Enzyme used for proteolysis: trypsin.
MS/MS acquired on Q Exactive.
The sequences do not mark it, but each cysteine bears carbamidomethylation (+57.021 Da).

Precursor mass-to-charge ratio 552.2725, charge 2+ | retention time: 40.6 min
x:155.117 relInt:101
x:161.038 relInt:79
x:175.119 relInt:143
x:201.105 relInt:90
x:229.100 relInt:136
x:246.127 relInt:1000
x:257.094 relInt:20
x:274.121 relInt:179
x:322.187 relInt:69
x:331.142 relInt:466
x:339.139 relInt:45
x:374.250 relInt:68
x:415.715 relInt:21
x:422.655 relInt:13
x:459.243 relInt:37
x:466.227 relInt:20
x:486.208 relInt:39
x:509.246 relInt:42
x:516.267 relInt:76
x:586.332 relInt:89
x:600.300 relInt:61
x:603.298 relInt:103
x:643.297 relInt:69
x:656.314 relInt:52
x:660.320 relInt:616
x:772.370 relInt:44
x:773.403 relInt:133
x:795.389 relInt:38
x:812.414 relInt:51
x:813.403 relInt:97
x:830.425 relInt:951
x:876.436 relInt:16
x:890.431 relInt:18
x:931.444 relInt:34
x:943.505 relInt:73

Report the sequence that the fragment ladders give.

The 2+ precursor at m/z 552.2725 corresponds to a neutral mass of 1102.530 Da.

Take water plus a proton (19.018) as the start and read the y series from the C-terminus:
y1 175.119: +156.101 = R
y2 322.187: +147.068 = F
y3 459.243: +137.056 = H
y4 516.267: +57.024 = G
y5 603.298: +87.031 = S
y6 660.320: +57.022 = G
y7 773.403: +113.083 = L/I
y8 830.425: +57.022 = G
y9 943.505: +113.080 = L/I
From the last y ion to the whole peptide (MH+): 160.03 = C(+57.02)

b series, read from the N-terminus, beginning at a proton (1.007):
b2 274.121: +273.114 = perhaps C(+57.02) + L/I, or S + W (order unknown)
b3 331.142: +57.021 = G

Matched to CLGLGSGHFR, 1102.534 Da calc. These steps cannot tell L from I.

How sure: 0.99
Marked peaks:
y1: 175.119
a2: 246.127
b2: 274.121
y2: 322.187
b3: 331.142
internal GSGH: 339.139
y8++: 415.715
y3: 459.243
y4: 516.267
y5: 603.298
y6-NH3: 643.297
y6: 660.320
y7: 773.403
y8-H2O: 812.414
y8-NH3: 813.403
y8: 830.425
y9: 943.505